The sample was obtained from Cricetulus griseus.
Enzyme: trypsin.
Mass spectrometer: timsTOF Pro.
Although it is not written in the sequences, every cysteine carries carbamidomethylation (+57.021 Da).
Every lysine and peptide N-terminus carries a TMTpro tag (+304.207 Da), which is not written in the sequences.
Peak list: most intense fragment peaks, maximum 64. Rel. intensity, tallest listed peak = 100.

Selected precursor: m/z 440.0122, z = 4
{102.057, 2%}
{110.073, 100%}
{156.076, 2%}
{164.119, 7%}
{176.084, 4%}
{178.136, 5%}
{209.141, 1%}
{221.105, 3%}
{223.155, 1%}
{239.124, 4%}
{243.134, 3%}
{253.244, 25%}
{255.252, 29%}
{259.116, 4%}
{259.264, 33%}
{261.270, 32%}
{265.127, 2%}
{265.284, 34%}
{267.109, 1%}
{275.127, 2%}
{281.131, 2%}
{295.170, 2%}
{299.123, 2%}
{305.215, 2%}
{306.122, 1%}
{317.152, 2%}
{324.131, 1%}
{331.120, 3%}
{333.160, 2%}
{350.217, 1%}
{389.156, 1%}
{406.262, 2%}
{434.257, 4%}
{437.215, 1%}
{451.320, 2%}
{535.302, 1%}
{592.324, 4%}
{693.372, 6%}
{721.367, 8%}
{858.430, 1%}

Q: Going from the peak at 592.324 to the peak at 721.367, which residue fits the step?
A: The difference is 129.043, which corresponds to glutamate (E), residue mass 129.043.

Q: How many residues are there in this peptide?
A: The peptide is 10 residues long.

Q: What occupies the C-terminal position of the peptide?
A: Lysine, written K.

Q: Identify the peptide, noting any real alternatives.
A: ETGEHLVHVK, 99%

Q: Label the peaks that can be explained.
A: {"110.073": "Imm-H", "305.215": "intact tag", "306.122": "GEH-H2O internal", "324.131": "GEH internal", "350.217": "HLV internal", "406.262": "a1", "434.257": "b1", "437.215": "GEHL internal", "451.320": "y1", "535.302": "b2", "592.324": "b3", "693.372": "a4", "721.367": "b4", "858.430": "b5"}